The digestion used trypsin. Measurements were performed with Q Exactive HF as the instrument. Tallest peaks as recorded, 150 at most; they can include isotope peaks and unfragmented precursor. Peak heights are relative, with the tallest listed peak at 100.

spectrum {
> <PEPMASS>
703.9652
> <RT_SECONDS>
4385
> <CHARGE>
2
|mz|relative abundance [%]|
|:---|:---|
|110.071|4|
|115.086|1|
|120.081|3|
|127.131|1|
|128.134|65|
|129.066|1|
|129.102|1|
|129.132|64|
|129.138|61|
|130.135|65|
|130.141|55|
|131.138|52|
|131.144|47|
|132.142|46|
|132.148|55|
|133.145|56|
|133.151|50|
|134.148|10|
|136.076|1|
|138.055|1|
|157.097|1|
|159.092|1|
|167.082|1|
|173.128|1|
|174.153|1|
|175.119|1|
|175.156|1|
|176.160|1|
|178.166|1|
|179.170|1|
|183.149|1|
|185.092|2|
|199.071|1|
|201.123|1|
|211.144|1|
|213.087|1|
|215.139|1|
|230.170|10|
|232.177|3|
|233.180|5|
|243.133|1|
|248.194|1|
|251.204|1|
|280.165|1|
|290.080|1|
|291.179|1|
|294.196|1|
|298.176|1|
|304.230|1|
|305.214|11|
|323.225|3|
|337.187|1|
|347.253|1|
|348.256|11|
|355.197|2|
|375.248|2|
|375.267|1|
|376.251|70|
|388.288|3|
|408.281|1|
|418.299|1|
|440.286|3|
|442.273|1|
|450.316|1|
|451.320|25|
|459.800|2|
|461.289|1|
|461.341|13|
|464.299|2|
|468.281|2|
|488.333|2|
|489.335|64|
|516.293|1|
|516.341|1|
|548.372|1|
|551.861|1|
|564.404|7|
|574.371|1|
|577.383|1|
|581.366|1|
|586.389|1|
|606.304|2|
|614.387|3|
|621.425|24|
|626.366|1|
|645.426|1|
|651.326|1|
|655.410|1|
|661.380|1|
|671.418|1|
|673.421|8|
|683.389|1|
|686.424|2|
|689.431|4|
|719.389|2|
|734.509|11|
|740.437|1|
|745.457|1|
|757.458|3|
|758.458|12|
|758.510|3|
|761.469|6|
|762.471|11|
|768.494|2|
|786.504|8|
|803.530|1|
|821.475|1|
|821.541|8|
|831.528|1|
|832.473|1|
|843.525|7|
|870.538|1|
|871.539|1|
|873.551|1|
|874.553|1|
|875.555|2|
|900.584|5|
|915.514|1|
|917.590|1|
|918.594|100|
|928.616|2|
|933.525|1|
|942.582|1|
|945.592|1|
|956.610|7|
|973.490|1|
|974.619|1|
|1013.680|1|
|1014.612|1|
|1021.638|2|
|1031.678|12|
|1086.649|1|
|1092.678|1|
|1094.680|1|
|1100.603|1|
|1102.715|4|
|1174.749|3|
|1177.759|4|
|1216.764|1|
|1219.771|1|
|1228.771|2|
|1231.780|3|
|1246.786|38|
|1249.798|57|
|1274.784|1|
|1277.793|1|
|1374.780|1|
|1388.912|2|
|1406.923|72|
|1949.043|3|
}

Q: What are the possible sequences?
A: (tmtpro)-AIPSLGLK(tmtpro)
Reliability: 0.99
Not ruled out: none

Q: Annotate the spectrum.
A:
451.320  y1
564.404  y2
621.425  y3
734.509  y4
821.541  y5
918.594  y6
459.800  y6²⁺
1031.678  y7
516.341  y7²⁺
376.251  b1
489.335  b2
586.389  b3
673.421  b4
786.504  b5
843.525  b6
956.610  b7
803.530  y5-H2O
900.584  y6-H2O
655.410  b4-H2O
768.494  b5-H2O
348.256  a1
461.341  a2
645.426  a4
758.510  a5
928.616  a7
1406.923  precursor
157.097  int(PS-CO)
167.082  int(PS-H2O)
173.128  int(SL-CO)
183.149  int(IP-CO)
185.092  int(PS)
201.123  int(SL)
211.144  int(IP)
280.165  int(IPS-H2O)
298.176  int(IPS)
355.197  int(PSLG)
468.281  int(PSLGL)
305.214  cleaved tag
127.131  reporter ion
128.134  reporter ion
129.132  reporter ion
129.138  reporter ion
130.135  reporter ion
130.141  reporter ion
131.138  reporter ion
131.144  reporter ion
132.142  reporter ion
132.148  reporter ion
133.145  reporter ion
133.151  reporter ion
134.148  reporter ion

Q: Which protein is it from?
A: Cytochrome c oxidase subunit 2 (Mt-co2, Q5UAJ6), residues 164 to 171.

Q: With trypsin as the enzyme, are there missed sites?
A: It has none.